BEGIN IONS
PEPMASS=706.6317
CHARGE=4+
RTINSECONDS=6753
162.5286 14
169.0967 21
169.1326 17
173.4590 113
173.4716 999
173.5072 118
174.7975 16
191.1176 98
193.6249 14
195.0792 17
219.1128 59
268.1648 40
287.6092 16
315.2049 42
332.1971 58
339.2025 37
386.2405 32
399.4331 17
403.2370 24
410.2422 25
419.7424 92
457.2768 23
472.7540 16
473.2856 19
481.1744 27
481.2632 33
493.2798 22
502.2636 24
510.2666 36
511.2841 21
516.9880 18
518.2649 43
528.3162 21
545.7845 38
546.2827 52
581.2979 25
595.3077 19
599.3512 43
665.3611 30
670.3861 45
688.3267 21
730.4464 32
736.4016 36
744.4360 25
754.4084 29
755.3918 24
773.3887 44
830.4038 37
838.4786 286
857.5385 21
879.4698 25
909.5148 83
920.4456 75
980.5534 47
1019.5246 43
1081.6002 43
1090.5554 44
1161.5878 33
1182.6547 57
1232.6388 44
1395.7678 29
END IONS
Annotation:
m/z 315.2049: y3 +PAK
m/z 386.2405: y4 +A
m/z 193.6249: y4 2+
m/z 457.2768: y5 +A
m/z 528.3162: y6 +A
m/z 599.3512: y7 +A
m/z 670.3861: y8 +A
m/z 838.4786: y10 +PA
m/z 419.7424: y10 2+
m/z 909.5148: y11 +A
m/z 980.5534: y12 +A
m/z 1081.6002: y13 +T
m/z 1182.6547: y14 +T
m/z 1395.7678: y17 +AAA
m/z 219.1128: b2 +AF
m/z 332.1971: b3 +L
m/z 403.2370: b4 +A
m/z 518.2649: b5 +D
m/z 773.3887: b8 +PSA
m/z 920.4456: b9 +F
m/z 1019.5246: b10 +V
m/z 1090.5554: b11 +A
m/z 1161.5878: b12 +A
m/z 1232.6388: b13 +A
m/z 511.2841: y6-NH3
m/z 191.1176: a2
m/z 169.0967: int AP
m/z 268.1648: int APV
m/z 339.2025: int AAPV
m/z 410.2422: int PVAAA
m/z 502.2636: int PSAFV
Best hit: AFLADPSAFVAAAPVAAATTAAPAAAAAAPAK
Estimated probability: 0.99
Mods: none; Theoretical neutral mass: 2822.4967 Da; Precursor error: +0.4 ppm; Intensity explained: 45%; Bonds covered: 22 of 31; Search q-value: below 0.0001; From protein: Large ribosomal subunit protein uL10 (RPLP0, Q29214); Species: Sus scrofa; Observed mass: 2822.498 Da

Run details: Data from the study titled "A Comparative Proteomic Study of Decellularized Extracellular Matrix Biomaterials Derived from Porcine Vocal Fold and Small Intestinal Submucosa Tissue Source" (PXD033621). The material is from Sus scrofa. Sample conditions: material: vocal fold; treatment: native (not decellularized). Digestion enzyme: trypsin. The experiment used Orbitrap Fusion as its mass spectrometer.